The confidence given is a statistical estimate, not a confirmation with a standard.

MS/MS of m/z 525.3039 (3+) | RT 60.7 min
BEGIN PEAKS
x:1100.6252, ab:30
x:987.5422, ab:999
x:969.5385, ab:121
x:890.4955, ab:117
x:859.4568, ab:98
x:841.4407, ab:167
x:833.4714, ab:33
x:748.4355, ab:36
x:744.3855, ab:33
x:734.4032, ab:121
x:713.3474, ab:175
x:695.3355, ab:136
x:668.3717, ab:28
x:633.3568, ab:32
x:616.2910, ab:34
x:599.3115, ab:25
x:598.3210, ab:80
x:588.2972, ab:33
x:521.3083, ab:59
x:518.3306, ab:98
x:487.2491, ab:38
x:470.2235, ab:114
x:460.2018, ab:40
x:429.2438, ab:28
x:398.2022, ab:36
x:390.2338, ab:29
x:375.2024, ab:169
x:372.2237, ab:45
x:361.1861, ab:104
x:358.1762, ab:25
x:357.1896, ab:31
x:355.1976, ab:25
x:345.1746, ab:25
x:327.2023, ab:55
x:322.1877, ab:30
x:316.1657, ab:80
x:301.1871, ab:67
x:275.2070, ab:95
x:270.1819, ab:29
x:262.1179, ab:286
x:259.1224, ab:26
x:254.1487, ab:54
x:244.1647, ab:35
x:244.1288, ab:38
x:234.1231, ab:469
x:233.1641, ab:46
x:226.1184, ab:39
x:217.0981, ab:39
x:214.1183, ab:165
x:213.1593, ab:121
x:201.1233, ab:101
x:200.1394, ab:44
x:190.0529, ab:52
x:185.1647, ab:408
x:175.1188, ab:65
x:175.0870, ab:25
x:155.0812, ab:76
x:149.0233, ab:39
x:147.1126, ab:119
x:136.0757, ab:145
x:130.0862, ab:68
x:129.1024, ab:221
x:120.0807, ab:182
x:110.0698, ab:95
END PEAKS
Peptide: IVNFIPGVTDKDKK
Match confidence: 99%
Modifications: none; Formula: C72H120N18O21; Theoretical neutral mass: 1572.8875 Da; Precursor mass error: +1.5 ppm; Cleavages seen: 12 of 13; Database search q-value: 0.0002; Source protein: Elongation factor 1-gamma, putative (G4LXB1)
Assigned peaks:
mz,ion
147.11,y(1)
275.21,y(2)
390.23,y(3)
518.33,y(4)
633.36,y(5)
734.40,y(6)
833.47,y(7)
890.50,y(8)
987.54,y(9)
1100.63,y(10)
213.16,b(2)
327.20,b(3)
129.10,y(1)-18
130.09,y(1)-17
372.22,y(3)-18
969.54,y(9)-18
185.16,a(2)
155.08,internal-PG
201.12,internal-VT
214.12,internal-VN
234.12,internal-NF-28
244.13,internal-DK
254.15,internal-PGV
262.12,internal-NF
345.17,internal-TDK
355.20,internal-PGVT
361.19,internal-VNF
375.20,internal-NFI
460.20,internal-TDKD
470.22,internal-PGVTD
487.25,internal-DKDK
598.32,internal-PGVTDK
120.08,imm(F)

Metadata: Material from Schistosoma mansoni was analysed. Conditions of this sample: material: male head; time: adult, 45 days after mouse infection; sex: male. Digested with trypsin.